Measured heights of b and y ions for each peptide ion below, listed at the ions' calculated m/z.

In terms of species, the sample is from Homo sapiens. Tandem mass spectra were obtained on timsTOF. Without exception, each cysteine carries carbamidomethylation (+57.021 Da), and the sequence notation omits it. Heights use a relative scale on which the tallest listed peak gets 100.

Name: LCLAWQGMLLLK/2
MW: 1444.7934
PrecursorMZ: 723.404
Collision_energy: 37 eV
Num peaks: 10
387.21 100 b3
458.24 46 b4
486.36 74 y4
644.32 40 b5
674.43 59 y6
802.49 57 y7
960.44 62 b8
988.56 60 y8
1059.60 63 y9
1172.69 40 y10

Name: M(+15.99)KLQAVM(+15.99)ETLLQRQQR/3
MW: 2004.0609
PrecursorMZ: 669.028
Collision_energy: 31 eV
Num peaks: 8
471.29 44 y7^2
532.76 100 b9^2
589.30 63 b10^2
715.40 43 y5
828.48 28 y6
941.56 12 y7
1064.51 16 b9
1177.60 18 b10

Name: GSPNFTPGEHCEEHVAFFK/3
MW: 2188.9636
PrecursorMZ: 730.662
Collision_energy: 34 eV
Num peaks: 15
294.18 31 y2
503.22 28 b5
512.29 26 y4
604.27 15 b6
652.30 36 y10^2
745.33 34 y12^2
748.41 18 y6
793.86 100 y13^2
844.38 81 y14^2
877.46 21 y7
917.91 31 y15^2
974.94 28 y16^2
1006.50 18 y8
1024.45 20 b10
1166.53 4 y9

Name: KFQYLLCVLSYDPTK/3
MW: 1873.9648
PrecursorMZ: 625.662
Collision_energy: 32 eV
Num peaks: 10
345.21 46 y3
404.23 43 b3
460.24 100 y4
567.29 52 b4
680.38 7 b5
710.34 35 y6
793.46 23 b6
823.42 48 y7
922.49 36 y8
953.49 47 b7